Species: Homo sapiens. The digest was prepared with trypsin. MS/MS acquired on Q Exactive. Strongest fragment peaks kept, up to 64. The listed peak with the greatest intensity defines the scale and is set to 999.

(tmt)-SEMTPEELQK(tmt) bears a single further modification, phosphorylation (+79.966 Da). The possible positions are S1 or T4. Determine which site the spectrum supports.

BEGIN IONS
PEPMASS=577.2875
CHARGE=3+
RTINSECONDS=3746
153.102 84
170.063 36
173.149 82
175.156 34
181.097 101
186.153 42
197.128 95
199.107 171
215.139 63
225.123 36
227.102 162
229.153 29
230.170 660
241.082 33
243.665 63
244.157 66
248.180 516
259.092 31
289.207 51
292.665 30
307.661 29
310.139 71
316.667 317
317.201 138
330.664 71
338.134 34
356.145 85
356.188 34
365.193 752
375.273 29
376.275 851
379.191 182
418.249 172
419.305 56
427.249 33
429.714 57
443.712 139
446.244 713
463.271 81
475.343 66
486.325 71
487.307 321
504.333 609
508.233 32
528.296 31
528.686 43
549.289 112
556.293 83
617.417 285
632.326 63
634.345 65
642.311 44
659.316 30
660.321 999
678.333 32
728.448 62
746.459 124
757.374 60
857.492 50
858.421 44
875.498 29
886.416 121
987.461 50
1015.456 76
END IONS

T4 is the site: (tmt)-SEMT(ph)PEELQK(tmt). Supporting ion data: b_1 at 317.201 and b_2 at 446.244. Fit: T4, not S1.

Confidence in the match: 99%
Ion assignments: 199.107 PE-CO internal | 227.102 PE internal | 230.170 cleaved tag | 241.082 EE-H2O internal | 244.157 y_2-NH3 2+ | 259.092 EE internal | 289.207 a_1 | 317.201 b_1 | 338.134 PEE-H2O internal | 356.145 PEE internal | 376.275 y_1 | 418.249 a_2 | 446.244 b_2 | 486.325 y_2-H2O | 487.307 y_2-NH3 | 504.333 y_2 | 528.296 y_7-H3PO4 2+ | 549.289 a_3 | 617.417 y_3 | 660.321 b_4-H3PO4 | 728.448 y_4-H2O | 746.459 y_4 | 757.374 b_5-H3PO4 | 857.492 y_5-H2O | 875.498 y_5 | 886.416 b_6-H3PO4 | 1015.456 b_7-H3PO4